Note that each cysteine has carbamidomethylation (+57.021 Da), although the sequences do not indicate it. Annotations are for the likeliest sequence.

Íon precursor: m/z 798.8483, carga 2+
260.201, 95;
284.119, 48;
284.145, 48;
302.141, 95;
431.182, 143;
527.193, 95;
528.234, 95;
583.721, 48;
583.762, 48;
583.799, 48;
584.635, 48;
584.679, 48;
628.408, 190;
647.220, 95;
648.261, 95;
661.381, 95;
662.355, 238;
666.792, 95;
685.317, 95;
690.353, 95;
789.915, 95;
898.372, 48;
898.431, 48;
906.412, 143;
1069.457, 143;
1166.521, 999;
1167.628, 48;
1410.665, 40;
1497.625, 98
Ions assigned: 1166.52 -> y10; 431.18 -> b4; 906.41 -> y8; 1069.46 -> y9; 1497.63 -> y13; 260.20 -> y2; 528.23 -> b5; 284.12 -> b3-H2O; 583.76 -> y10++
Leading candidate: VSDEPYDEESADIK
Confidence: 0.90
Chemical formula: C67H101N15O30
Monoisotopic mass: 1595.6839 Da
Matched intensity: 52%
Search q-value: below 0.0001
Precursor neutral mass: 1595.682 Da
Order not fixed by the main ion series: S2-E4, D7-D12, I13-K14

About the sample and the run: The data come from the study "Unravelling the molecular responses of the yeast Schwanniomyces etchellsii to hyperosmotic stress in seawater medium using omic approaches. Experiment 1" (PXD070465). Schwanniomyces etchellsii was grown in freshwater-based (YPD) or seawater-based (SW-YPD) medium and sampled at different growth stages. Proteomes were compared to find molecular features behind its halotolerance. Experimental condition: organism: Schwanniomyces etchellsii; strain: CECT 11406; material: yeast cells. Digested with trypsin. MS instrument: TripleTOF 6600+.